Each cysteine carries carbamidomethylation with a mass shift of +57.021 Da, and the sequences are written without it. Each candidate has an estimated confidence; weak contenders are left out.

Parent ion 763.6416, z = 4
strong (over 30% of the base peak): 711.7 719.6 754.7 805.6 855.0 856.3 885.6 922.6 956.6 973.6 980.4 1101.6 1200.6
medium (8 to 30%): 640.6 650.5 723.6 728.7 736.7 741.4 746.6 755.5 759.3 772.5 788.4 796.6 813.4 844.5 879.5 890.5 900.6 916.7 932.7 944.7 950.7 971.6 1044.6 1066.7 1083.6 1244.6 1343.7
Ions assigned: 900.6 [y9], 971.6 [y10], 719.6 [y15++], 754.7 [y16++], 805.6 [y17++], 855.0 [y18++], 741.4 [y23+++], 856.3 [y26+++], 885.6 [y27+++], 956.6 [y29+++], 980.4 [y30+++], 1244.6 [b12], 1343.7 [b13], 796.6 [y17-H2O++], 772.5 [y8 or b15++], 813.4 [b8-H2O or y25+++], 759.3 [prec-H2O++++]
Proposed peptide: IATLSESEREAGVVTASAGNHAQGVALAADR
Conf.: 0.99
Modified residues: none
Monoisotopic mass: 3050.5381 Da
Matched intensity: 53%
Cleavages seen: 12 of 30
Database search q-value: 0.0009
Order taken from the database: T3-L4, E6-E8, R9-G12, S17-H21, Q23-R31

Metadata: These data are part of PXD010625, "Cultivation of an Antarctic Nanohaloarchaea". Sample conditions: run type: fraction series; organism: Candidatus Nanohaloarchaeum antarcticus with Halorubrum lacusprofundi (enrichment co-culture); material: cells (whole cell protein extract); extract: SDS-PAGE gel slice, in-gel trypsin digest; fraction: gel slice below 52 kDa. The digestion used trypsin. Spectra from Orbitrap Fusion Lumos. Expect fragment mass errors of up to 0.5 m/z.